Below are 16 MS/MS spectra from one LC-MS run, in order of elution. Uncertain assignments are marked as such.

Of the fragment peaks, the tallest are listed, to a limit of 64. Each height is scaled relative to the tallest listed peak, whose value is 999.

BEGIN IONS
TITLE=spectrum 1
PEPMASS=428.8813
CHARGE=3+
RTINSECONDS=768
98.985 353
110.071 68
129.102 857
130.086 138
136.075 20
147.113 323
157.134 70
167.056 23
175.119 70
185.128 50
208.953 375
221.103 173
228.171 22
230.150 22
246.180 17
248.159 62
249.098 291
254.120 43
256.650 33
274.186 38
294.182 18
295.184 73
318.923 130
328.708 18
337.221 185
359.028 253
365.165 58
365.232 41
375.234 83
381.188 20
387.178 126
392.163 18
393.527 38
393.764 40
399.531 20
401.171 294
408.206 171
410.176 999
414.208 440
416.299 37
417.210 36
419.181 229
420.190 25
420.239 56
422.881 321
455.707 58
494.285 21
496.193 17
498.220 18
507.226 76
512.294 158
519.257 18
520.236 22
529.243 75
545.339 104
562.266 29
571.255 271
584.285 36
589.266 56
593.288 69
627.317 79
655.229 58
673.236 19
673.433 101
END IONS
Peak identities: 422.881 = precursor-H2O 3+ | 512.294 = y4 | 387.178 = b6 2+ | 375.234 = y3 | 529.243 = y8 2+ | 175.119 = y1 | 593.288 = y9 2+ | 110.071 = imm(H) | 455.707 = b7 2+ | 274.186 = y2 | 584.285 = y9-H2O 2+ | 256.650 = y4 2+ | 228.171 = b2 | 520.236 = y8-H2O 2+ | 494.285 = y4-H2O | 136.075 = imm(Y)
Assignment: VKYTKDHTVR and a calcium ion in place of two protons (+37.947 Da), position not fixed by the fragments (50%) / something unlisted (50%)

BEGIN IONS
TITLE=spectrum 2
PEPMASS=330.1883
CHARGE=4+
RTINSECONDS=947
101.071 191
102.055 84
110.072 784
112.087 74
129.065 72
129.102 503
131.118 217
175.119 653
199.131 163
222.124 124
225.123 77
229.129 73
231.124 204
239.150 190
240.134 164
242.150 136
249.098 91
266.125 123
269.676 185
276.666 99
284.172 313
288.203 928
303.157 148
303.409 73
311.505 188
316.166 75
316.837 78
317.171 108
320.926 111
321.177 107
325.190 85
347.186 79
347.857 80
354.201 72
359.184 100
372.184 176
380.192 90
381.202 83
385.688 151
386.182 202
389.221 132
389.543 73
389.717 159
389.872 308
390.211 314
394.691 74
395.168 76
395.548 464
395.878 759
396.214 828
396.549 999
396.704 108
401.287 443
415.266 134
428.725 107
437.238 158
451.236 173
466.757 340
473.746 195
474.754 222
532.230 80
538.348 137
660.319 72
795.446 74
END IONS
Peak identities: 288.203 = y2 | 110.072 = imm(H) | 175.119 = y1 | 401.287 = y3 | 474.754 = y7 2+ | 101.071 = imm(Q) | 269.676 = y4 2+ | 389.717 = y6-NH3 2+ | 538.348 = y4 | 242.150 = b2 | 389.221 = y6-H2O 2+ | 380.192 = int(EHI) | 325.190 = y5-H2O 2+ | 102.055 = imm(E) | 316.837 = y7 3+ | 225.123 = b2-NH3 | 395.168 = int(QEH) | 112.087 = imm(R-NH3) | 795.446 = y6
Assignment: IQKH(ox)QEHILR (75%) / something unlisted (25%)

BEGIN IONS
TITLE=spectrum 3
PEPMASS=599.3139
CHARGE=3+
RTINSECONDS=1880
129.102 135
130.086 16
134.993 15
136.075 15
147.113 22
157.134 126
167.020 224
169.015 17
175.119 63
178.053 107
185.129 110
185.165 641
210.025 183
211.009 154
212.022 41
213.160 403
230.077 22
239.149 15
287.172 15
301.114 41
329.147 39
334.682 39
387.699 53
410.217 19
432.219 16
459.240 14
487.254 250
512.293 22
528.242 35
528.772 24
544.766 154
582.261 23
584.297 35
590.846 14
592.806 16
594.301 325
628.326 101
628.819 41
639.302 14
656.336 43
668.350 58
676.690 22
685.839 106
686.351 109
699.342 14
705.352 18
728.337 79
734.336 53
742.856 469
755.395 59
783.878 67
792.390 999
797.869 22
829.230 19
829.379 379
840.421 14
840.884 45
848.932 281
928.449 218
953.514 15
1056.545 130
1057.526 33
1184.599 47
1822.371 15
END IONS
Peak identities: 792.390 = y14 2+ | 185.165 = a2 | 742.856 = y13 2+ | 213.160 = b2 | 829.379 = y7 | 848.932 = y15 2+ | 928.449 = y8 | 1056.545 = y9 | 685.839 = y12 2+ | 628.326 = y11 2+ | 728.337 = y6 | 783.878 = y14-NH3 2+ | 175.119 = y1 | 734.336 = y13-NH3 2+ | 1184.599 = y10 | 301.114 = int(NDA) | 329.147 = int(VND) | 584.297 = y10-NH3 2+ | 528.772 = y9 2+ | 230.077 = int(ND) | 592.806 = y10 2+ | 432.219 = y3 | 840.421 = y15-NH3 2+
Assignment: VLVNDAQKVTE(-h2o)GQQER (40%) / VLVNDAQKVTEGQQE(-h2o)R (20%) / VLVNDAQKVT(-h2o)EGQQER (10%) / something unlisted (30%)

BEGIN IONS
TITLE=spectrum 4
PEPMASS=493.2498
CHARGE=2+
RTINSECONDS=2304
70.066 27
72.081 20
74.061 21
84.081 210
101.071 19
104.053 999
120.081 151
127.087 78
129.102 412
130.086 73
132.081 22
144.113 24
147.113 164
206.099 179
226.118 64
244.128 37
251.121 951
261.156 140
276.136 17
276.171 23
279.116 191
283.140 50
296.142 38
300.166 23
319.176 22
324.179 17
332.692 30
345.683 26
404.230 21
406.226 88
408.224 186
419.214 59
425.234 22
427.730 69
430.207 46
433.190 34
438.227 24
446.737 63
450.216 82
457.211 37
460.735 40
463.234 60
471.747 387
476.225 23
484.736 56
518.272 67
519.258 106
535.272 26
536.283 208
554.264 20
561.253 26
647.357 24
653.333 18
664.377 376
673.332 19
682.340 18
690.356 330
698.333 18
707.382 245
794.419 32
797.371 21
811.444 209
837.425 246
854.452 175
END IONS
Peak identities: 104.053 = imm(M) | 251.121 = a2 | 129.102 = y1-H2O | 690.356 = y5-NH3 | 837.425 = y6-NH3 | 707.382 = y5 | 84.081 = imm(K-NH3) | 536.283 = y4 | 279.116 = b2 | 408.224 = y3 | 854.452 = y6 | 147.113 = y1 | 120.081 = imm(F) | 261.156 = y2 | 519.258 = y4-NH3 | 450.216 = b3 | 130.086 = y1-NH3 | 427.730 = y6 2+ | 518.272 = y4-H2O | 419.214 = y6-NH3 2+ | 484.736 = precursor-NH3 2+ | 244.128 = y2-NH3 | 433.190 = b3-NH3 | 561.253 = b4-NH3 | 345.683 = y5-NH3 2+ | 300.166 = int(K(carb)Q) | 319.176 = int(FK(carb)) | 101.071 = imm(Q) | 276.136 = int(QF)
Assignment: MFK(carb)QFNK (80%) / (carb)-MFKQFNK (5%)

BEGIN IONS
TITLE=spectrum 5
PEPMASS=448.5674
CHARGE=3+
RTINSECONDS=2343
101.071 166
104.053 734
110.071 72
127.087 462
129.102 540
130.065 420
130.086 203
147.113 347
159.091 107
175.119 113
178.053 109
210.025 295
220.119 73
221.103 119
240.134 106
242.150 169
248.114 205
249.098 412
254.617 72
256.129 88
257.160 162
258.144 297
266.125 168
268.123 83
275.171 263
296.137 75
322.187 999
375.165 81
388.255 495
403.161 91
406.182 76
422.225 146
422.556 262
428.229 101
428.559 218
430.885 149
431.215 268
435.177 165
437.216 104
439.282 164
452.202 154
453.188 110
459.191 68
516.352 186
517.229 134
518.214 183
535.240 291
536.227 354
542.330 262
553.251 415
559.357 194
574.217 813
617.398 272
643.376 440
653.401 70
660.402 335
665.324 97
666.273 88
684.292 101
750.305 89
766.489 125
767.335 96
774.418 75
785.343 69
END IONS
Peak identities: 104.053 = imm(M) | 129.102 = y1-H2O | 388.255 = y3 | 643.376 = y5-NH3 | 553.251 = b4 | 249.098 = b2-NH3 | 536.227 = b4-NH3 | 147.113 = y1 | 660.402 = y5 | 258.144 = y2-NH3 | 535.240 = b4-H2O | 275.171 = y2 | 542.330 = y4-NH3 | 248.114 = b2-H2O | 130.086 = y1-NH3 | 559.357 = y4 | 242.150 = int(IQ) | 266.125 = b2 | 101.071 = a1 | 435.177 = b3-NH3 | 257.160 = y2-H2O | 452.202 = b3 | 159.091 = imm(W) | 684.292 = b5 | 767.335 = b6-H2O | 268.123 = b4-H2O 2+ | 774.418 = y6-NH3 | 110.071 = imm(H) | 785.343 = b6
Assignment: QHWTMTK(carb)IQK (90%)
Theoretical neutral mass: 1342.6816 Da; Bonds covered: 8 of 9

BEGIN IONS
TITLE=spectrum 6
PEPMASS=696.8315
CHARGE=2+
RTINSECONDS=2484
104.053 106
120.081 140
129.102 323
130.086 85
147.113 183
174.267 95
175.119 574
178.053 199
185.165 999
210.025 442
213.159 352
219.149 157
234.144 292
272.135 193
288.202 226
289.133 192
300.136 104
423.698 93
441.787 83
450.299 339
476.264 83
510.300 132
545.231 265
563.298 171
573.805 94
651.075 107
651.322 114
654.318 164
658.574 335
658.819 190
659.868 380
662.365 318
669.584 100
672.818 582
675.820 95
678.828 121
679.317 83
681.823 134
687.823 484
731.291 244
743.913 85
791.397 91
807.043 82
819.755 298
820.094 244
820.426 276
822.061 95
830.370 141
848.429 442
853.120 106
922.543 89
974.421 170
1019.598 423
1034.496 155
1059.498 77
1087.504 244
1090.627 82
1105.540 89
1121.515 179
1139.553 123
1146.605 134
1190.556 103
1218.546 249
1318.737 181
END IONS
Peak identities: 175.119 = y1 | 687.823 = precursor-H2O 2+ | 848.429 = y8 | 662.365 = y6 | 545.231 = b5 | 1218.546 = b12 | 1087.504 = b11 | 731.291 = b7 | 272.135 = b2 | 289.133 = y2-NH3 | 1121.515 = y11 | 563.298 = y5 | 974.421 = b10 | 1034.496 = y10 | 830.370 = b8 | 104.053 = imm(M) | 791.397 = y7 | 476.264 = y4
Assignment: S(fo)RSGEGEVSGLMR (65%) / (fo)-SRSGEGEVSGLMR (20%) / something unlisted (15%)

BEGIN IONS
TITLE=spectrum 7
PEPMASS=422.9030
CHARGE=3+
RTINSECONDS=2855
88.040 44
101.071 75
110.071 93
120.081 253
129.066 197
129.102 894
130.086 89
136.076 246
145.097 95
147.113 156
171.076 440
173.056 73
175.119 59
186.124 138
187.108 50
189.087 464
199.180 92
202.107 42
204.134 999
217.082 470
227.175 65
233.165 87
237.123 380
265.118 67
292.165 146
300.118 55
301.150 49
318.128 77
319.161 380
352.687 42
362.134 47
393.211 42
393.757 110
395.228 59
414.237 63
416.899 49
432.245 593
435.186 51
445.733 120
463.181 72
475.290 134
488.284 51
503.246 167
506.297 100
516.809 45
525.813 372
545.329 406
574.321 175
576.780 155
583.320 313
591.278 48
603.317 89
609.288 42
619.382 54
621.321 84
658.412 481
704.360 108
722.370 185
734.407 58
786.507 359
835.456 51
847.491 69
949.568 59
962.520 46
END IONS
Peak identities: 204.134 = y2 | 129.102 = y1-H2O | 432.245 = y4 | 658.412 = y6 | 217.082 = b2 | 189.087 = a2 | 545.329 = y5 | 237.123 = int(TY-CO) | 319.161 = y3 | 525.813 = y9 2+ | 786.507 = y7 | 136.076 = imm(Y) | 722.370 = b6 | 574.321 = y10-H2O 2+ | 147.113 = y1 | 292.165 = int(YK) | 186.124 = y2-H2O | 475.290 = y8 2+ | 393.757 = y7 2+ | 704.360 = b6-H2O | 506.297 = int(TYKL) | 199.180 = int(LI-CO) | 130.086 = y1-NH3 | 318.128 = b3 | 173.056 = int(N(deam)G) | 463.181 = b4-H2O | 265.118 = int(TY) | 227.175 = int(LI) | 414.237 = y4-H2O | 949.568 = y8 | 300.118 = b3-H2O | 835.456 = b7 | 187.108 = y2-NH3 | 416.899 = precursor-H2O 3+ | 301.150 = y3-H2O | 591.278 = b5-H2O | 516.809 = y9-H2O 2+ | 88.040 = imm(D) | 393.211 = int(TYK) | 609.288 = b5 | 352.687 = b6-H2O 2+
Assignment: TDTYKLILN(deam)GK (99%)
Theoretical neutral mass: 1265.6867 Da; Bonds covered: 9 of 10

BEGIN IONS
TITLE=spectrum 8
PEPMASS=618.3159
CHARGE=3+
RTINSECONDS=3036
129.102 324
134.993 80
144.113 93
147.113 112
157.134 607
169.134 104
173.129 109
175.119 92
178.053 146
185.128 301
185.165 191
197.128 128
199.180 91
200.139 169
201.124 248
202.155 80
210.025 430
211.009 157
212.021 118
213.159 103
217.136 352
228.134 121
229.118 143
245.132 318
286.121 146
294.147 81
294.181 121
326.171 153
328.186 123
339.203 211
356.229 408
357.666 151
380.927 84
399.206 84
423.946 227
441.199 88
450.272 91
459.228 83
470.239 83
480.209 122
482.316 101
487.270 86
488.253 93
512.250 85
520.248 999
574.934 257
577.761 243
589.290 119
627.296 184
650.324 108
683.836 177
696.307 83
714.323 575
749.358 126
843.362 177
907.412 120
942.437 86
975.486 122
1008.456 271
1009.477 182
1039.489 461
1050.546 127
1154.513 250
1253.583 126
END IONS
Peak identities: 520.248 = y9 2+ | 157.134 = a2 | 714.323 = y6 | 1039.489 = y9 | 356.229 = b3 | 217.136 = int(MI-CO) | 129.102 = y1-H2O | 245.132 = int(MI) | 185.128 = b2 | 1154.513 = y10 | 201.124 = int(VE-CO) | 577.761 = y10 2+ | 339.203 = b3-NH3 | 185.165 = int(IV-CO) | 627.296 = y11 2+ | 843.362 = y7 | 683.836 = y12 2+ | 326.171 = int(PVE) | 357.666 = y6 2+ | 229.118 = int(VE) | 197.128 = int(PV) | 749.358 = y13 2+ | 1253.583 = y11 | 328.186 = int(IVD) | 975.486 = y9-CH4SO | 480.209 = y4 | 147.113 = y1 | 650.324 = y6-CH4SO | 169.134 = int(PV-CO) | 213.159 = int(IV) | 441.199 = int(DPVE) | 487.270 = b4 | 942.437 = y8 | 459.228 = int(MIVD) | 470.239 = b4-NH3 | 696.307 = y6-H2O | 294.147 = y2
Assignment: ALK(carb)MIVDPVEPHGEM(ox)K (75%) / (carb)-ALKMIVDPVEPHGEM(ox)K (15%)

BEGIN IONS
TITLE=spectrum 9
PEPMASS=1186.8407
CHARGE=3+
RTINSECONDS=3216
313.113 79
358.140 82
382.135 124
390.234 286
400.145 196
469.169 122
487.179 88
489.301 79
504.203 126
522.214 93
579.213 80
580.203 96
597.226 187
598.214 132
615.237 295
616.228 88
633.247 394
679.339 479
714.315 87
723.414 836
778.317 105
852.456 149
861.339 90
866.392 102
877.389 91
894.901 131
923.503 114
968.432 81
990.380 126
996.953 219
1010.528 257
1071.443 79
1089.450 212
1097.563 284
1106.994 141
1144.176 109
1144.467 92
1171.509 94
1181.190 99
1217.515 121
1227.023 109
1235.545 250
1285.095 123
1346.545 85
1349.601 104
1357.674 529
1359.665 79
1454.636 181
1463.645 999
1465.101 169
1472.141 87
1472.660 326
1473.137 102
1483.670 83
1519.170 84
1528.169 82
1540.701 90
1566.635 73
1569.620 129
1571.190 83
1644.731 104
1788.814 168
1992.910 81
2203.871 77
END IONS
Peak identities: 1463.645 = y28 2+ | 723.414 = y7 | 1357.674 = y13 | 679.339 = y13 2+ | 633.247 = b7 | 615.237 = b7-H2O | 390.234 = y4 | 1097.563 = y11 | 1010.528 = y10 | 1235.545 = y24 2+ | 996.953 = y20 2+ | 1089.450 = b11 | 400.145 = b5-H2O | 1454.636 = y28-H2O 2+ | 1788.814 = y18 | 852.456 = y8 | 1106.994 = y22 2+ | 894.901 = y18 2+ | 990.380 = b10 | 1285.095 = y25 2+ | 1217.515 = b12 | 923.503 = y9 | 1227.023 = y24-NH3 2+ | 1644.731 = y16 | 1349.601 = y26 2+ | 866.392 = y17 2+ | 1171.509 = y23 2+ | 861.339 = b9 | 487.179 = b6-H2O | 616.228 = b7-NH3 | 714.315 = int(PMEVQE) | 1346.545 = b13 | 1519.170 = y29-NH3 2+ | 1571.190 = y30 2+ | 358.140 = int(PME) | 1992.910 = y20 | 968.432 = y19 2+ | 313.113 = b4-H2O | 489.301 = y5 | 1071.443 = b11-H2O | 1566.635 = b15
Assignment: Q(deam)GSGSSQPMEVQEGYGFGSGDDPYSSAEPHVSGVK (60%) / QGSGSSQ(deam)PMEVQEGYGFGSGDDPYSSAEPHVSGVK (40%)

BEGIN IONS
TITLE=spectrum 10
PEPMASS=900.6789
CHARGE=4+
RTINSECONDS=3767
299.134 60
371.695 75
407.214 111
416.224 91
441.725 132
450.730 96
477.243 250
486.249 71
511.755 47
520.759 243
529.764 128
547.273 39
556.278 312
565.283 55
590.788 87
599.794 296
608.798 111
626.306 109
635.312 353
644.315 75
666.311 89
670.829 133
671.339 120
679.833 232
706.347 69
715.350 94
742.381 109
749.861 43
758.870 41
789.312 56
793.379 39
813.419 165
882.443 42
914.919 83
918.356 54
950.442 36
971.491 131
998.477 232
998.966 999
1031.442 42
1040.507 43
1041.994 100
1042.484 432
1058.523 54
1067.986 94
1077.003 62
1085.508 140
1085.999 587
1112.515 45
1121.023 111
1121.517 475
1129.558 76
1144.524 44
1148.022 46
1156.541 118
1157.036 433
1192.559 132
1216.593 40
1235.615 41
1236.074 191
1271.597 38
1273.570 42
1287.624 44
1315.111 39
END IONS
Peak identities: none made
Assignment: no peptide assigned

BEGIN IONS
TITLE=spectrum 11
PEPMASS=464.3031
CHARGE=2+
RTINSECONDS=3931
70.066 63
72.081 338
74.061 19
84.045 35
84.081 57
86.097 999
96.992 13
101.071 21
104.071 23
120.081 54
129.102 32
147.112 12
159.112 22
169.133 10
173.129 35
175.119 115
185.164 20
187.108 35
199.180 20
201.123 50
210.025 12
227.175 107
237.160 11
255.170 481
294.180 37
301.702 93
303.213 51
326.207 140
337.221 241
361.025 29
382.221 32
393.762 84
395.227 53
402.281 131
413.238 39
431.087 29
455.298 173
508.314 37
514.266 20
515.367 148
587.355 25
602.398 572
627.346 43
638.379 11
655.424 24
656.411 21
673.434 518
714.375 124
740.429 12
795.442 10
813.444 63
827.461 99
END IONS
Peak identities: 86.097 = imm(L/I) | 602.398 = y5 | 673.434 = y6 | 255.170 = b2 | 72.081 = imm(V) | 337.221 = y6 2+ | 455.298 = precursor-H2O 2+ | 515.367 = y4 | 326.207 = b3 | 402.281 = y3 | 175.119 = y1 | 227.175 = a2 | 301.702 = y5 2+ | 393.762 = y7 2+ | 84.081 = imm(K-NH3) | 395.227 = b4-H2O | 303.213 = y2 | 201.123 = int(SL) | 413.238 = b4 | 508.314 = b5-H2O | 173.129 = int(SL-CO) | 655.424 = y6-H2O | 656.411 = y6-NH3 | 237.160 = b2-H2O
Assignment: (fo)-LLASLVKR (85%) / something unlisted (15%)
Theoretical neutral mass: 926.5913 Da; Bonds covered: 7 of 7

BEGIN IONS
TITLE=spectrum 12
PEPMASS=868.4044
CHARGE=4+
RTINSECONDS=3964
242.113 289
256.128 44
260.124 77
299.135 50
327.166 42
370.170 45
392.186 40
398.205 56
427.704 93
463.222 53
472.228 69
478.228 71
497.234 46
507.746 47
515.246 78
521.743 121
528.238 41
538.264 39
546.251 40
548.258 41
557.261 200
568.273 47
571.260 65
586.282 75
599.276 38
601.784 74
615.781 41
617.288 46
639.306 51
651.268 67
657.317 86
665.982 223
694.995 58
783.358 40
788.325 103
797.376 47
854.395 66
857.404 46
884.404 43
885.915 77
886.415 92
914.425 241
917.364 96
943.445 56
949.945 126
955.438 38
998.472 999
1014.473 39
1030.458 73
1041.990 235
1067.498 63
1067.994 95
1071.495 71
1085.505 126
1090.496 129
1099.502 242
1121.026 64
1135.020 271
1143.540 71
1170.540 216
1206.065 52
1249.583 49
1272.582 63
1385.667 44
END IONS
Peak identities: 998.472 = y19 2+ | 242.113 = b3-H2O | 1135.020 = y22 2+ | 1099.502 = y21 2+ | 914.425 = y17 2+ | 1041.990 = y20 2+ | 665.982 = y19 3+ | 1170.540 = y23 2+ | 1090.496 = y21-H2O 2+ | 949.945 = y18 2+ | 788.325 = y6 | 917.364 = y7 | 886.415 = y16 2+ 13C | 657.317 = b8 | 515.246 = b6 | 260.124 = b3 | 885.915 = y16 2+ | 586.282 = b7 | 1030.458 = y8 | 1143.540 = y9 | 651.268 = y5 | 1272.582 = y10 | 694.995 = y20 3+ | 398.205 = int(PSAAA) | 1206.065 = y24 2+ | 639.306 = b8-H2O | 1249.583 = y25 2+ | 568.273 = b7-H2O | 797.376 = b10-H2O | 857.404 = y15 2+ | 497.234 = b6-H2O | 1385.667 = y11 | 256.128 = int(APS) | 884.404 = b11-H2O | 327.166 = int(APSA) | 955.438 = b12-H2O
Assignment: STAPSAAASASASAAAS(fo)SPAGGGAEALELLEHC(cam)GVC(cam)R (80%) / something unlisted (20%)

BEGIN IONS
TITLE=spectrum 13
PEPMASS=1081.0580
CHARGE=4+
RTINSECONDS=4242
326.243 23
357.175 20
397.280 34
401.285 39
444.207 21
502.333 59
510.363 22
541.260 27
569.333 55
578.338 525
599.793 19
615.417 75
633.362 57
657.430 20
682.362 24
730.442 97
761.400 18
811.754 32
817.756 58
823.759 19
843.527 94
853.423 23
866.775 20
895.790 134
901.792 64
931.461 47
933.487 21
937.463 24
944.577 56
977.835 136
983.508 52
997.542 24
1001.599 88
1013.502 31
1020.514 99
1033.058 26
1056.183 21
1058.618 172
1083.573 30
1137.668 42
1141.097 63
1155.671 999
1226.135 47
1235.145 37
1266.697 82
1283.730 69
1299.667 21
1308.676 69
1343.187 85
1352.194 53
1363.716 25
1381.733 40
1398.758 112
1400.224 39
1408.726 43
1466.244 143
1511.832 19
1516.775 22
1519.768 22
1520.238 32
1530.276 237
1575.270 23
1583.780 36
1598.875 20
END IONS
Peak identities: 1155.671 = y11 | 578.338 = y11 2+ | 1058.618 = y10 | 1398.758 = y13 | 730.442 = y6 | 843.527 = y7 | 1001.599 = y9 | 1266.697 = y12-NH3 | 615.417 = y5 | 1283.730 = y12 | 502.333 = y4 | 633.362 = y12-H2O 2+ | 944.577 = y8 | 569.333 = y11-H2O 2+ | 1137.668 = y11-H2O | 1381.733 = y13-NH3 | 401.285 = y3 | 1583.780 = b27 2+ | 397.280 = b4 | 1013.502 = b26 3+ | 1083.573 = b9 | 541.260 = int(PGGTLD) | 937.463 = b24 3+ | 1575.270 = b27-NH3 2+ | 326.243 = b3 | 510.363 = b5 | 1299.667 = y24-NH3 2+ | 1056.183 = b27 3+ | 444.207 = int(SLDQ) | 1598.875 = y15 | 357.175 = int(LDQ) | 657.430 = b6 | 1511.832 = y14
Assignment: VLLALFC(cam)HEPC(cam)RPLH(ox)QLATDSTFSLDQPGGTLDLTLIR (15%) / VLLALFC(cam)HEP(ox)C(cam)RPLHQLATDSTFSLDQPGGTLDLTLIR (5%) / VLLALFC(cam)HEPC(cam)RP(ox)LHQLATDSTFSLDQPGGTLDLTLIR (5%) / VLLALFC(cam)H(ox)EPC(cam)RPLHQLATDSTFSLDQPGGTLDLTLIR (5%) / something unlisted (70%)

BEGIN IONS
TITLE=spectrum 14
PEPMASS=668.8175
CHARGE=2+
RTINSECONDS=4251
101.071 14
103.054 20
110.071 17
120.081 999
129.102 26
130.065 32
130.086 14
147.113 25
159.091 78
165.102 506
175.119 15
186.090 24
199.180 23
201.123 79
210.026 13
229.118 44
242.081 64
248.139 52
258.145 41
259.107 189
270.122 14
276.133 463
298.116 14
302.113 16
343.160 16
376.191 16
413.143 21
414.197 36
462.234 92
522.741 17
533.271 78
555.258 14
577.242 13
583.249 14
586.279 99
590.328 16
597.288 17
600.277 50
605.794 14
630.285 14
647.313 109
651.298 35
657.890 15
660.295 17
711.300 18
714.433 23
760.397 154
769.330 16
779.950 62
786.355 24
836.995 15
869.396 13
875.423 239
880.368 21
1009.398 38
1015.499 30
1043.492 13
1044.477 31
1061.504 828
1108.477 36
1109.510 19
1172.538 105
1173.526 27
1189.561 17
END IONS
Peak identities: 120.081 = imm(F) | 276.133 = b2 | 875.423 = y7 | 259.107 = b2-NH3 | 760.397 = y6 | 647.313 = y5 | 586.279 = y9-H2O 2+ | 462.234 = y3 | 201.123 = int(DL-CO) | 533.271 = y4 | 159.091 = imm(W) | 248.139 = a2 | 229.118 = int(DL) | 258.145 = y2-H2O | 414.197 = int(DLNA) | 129.102 = y1-H2O | 147.113 = y1 | 786.355 = b6-H2O | 1189.561 = y9 | 522.741 = y8-NH3 2+ | 302.113 = int(WD) | 343.160 = int(DLN) | 630.285 = y5-NH3 | 101.071 = imm(Q) | 130.086 = y1-NH3 | 577.242 = b4
Assignment: FQWDLNAWT(fo)K (90%)
Theoretical neutral mass: 1335.6248 Da; Bonds covered: 8 of 9

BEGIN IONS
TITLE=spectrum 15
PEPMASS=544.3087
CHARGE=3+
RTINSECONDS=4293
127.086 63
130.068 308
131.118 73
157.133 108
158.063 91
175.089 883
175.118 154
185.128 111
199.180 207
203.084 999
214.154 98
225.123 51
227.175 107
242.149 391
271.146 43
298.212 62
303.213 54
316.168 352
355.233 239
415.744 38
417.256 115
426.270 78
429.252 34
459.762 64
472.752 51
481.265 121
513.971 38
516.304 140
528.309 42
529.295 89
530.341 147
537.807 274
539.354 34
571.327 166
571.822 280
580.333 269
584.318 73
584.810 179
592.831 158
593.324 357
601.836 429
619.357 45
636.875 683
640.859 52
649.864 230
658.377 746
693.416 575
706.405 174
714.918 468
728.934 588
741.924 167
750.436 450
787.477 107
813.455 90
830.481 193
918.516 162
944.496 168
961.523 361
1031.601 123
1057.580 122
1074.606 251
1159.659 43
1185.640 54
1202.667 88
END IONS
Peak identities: 203.084 = b2 | 175.089 = a2 | 658.377 = y10 2+ | 714.918 = y11 2+ | 750.436 = y12 2+ | 601.836 = y9 2+ | 242.149 = int(LQ) | 961.523 = y7 | 593.324 = y9-NH3 2+ | 316.168 = b3 | 537.807 = y8 2+ | 1074.606 = y8 | 355.233 = int(ILQ) | 649.864 = y10-NH3 2+ | 199.180 = int(IL-CO) | 830.481 = y6 | 706.405 = y11-NH3 2+ | 944.496 = y7-NH3 | 741.924 = y12-NH3 2+ | 592.831 = y9-H2O 2+ | 175.118 = y1 | 530.341 = y4 | 1057.580 = y8-NH3 | 481.265 = y7 2+ | 417.256 = y3 | 185.128 = int(AI) | 157.133 = int(AI-CO) | 227.175 = int(IL) | 214.154 = int(LQ-CO) | 813.455 = y6-NH3 | 529.295 = y8-NH3 2+ | 1202.667 = y9 | 426.270 = int(AILQ) | 298.212 = int(AIL) | 1185.640 = y9-NH3 | 303.213 = y2 | 472.752 = y7-NH3 2+ | 415.744 = y6 2+ | 429.252 = b4
Assignment: MAILQIMK(carb)ELNKR (85%) / something unlisted (15%)
Theoretical neutral mass: 1629.9059 Da; Bonds covered: 11 of 12

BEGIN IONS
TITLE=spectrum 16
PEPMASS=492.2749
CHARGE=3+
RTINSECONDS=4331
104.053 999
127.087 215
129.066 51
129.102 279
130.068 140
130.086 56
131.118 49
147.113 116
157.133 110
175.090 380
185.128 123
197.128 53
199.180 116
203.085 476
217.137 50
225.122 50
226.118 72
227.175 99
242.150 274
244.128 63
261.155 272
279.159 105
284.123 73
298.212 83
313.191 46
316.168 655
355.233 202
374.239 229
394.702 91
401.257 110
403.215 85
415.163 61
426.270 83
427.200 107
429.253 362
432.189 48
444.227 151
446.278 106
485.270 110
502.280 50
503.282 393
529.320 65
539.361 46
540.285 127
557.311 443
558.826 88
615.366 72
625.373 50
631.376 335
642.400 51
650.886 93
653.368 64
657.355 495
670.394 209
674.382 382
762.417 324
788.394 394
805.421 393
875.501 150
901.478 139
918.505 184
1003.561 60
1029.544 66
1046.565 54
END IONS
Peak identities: 104.053 = imm(M) | 316.168 = b3 | 657.355 = y5-NH3 | 203.085 = b2 | 557.311 = b5 | 788.394 = y6-NH3 | 805.421 = y6 | 503.282 = y4 | 674.382 = y5 | 175.090 = a2 | 429.253 = b4 | 129.102 = y1-H2O | 242.150 = int(LQ) | 261.155 = y2 | 374.239 = y3 | 670.394 = b6 | 355.233 = int(ILQ) | 918.505 = y7 | 901.478 = y7-NH3 | 540.285 = b5-NH3 | 185.128 = int(AI) | 147.113 = y1 | 199.180 = int(IL-CO) | 485.270 = y4-H2O | 157.133 = int(AI-CO) | 401.257 = a4 | 227.175 = int(IL) | 394.702 = y6-NH3 2+ | 403.215 = y6 2+ | 426.270 = int(AILQ) | 298.212 = int(AIL) | 1029.544 = y8-NH3 | 653.368 = b6-NH3 | 244.128 = y2-NH3 | 130.086 = y1-NH3 | 1046.565 = y8 | 642.400 = a6 | 432.189 = int(MK(carb)E)
Assignment: MAILQIMK(carb)ELNK (90%)
Theoretical neutral mass: 1473.8047 Da; Bonds covered: 10 of 11

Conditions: Sample organism: Homo sapiens. The study asks how the E3 ubiquitin ligase SMURF2 binds, ubiquitinates and regulates the transcriptional corepressor KAP1. FLAG-KAP1 was co-expressed in HEK293T cells with wild-type SMURF2, catalytically inactive SMURF2 (CG) or an empty MYC vector. FLAG-KAP1 complexes were immunoprecipitated and analysed by mass spectrometry to define the KAP1 interactome and its ubiquitination. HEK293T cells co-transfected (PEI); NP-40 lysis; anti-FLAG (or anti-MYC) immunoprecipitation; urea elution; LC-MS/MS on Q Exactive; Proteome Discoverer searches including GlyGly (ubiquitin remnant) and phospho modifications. Conditions of this sample: strain: HEK293T; material: cells; genotype: FLAG-KAP1 overexpression. Enzymatic digestion was performed using trypsin. Acquired on Q Exactive with HCD.